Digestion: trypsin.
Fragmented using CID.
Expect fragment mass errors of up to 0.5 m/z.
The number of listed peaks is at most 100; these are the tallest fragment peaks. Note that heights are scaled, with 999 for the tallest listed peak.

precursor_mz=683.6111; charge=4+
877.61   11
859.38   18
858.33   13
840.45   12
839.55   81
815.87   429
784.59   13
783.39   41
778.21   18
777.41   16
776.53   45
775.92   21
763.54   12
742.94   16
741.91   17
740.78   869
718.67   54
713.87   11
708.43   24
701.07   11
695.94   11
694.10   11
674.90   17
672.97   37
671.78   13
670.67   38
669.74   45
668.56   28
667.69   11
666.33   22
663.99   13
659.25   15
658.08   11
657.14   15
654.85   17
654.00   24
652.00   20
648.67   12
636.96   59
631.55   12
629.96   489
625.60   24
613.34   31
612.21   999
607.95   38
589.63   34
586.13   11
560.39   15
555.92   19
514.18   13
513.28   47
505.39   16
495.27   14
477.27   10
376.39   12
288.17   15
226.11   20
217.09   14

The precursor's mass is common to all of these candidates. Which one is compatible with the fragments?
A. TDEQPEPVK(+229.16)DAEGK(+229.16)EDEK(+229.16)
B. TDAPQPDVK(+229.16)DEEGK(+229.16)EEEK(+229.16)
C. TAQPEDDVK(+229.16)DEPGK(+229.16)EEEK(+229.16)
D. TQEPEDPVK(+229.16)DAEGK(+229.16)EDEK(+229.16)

TDAPQPDVK(+229.16)DEEGK(+229.16)EEEK(+229.16), option B. Matched b and y ions per candidate: 8 for A, 23 for B, 11 for C and 6 for D.

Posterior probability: 0.99
Marked peaks: 513.28 = b5+ | 514.18 = b5+ 13C | 589.63 = y6++ | 636.96 = y10+++ | 654.00 = y7++ | 718.67 = y8++ | 740.78 = y13+++ | 775.92 = y9++ | 783.39 = y14+++ | 815.87 = y15+++ | 839.55 = y16+++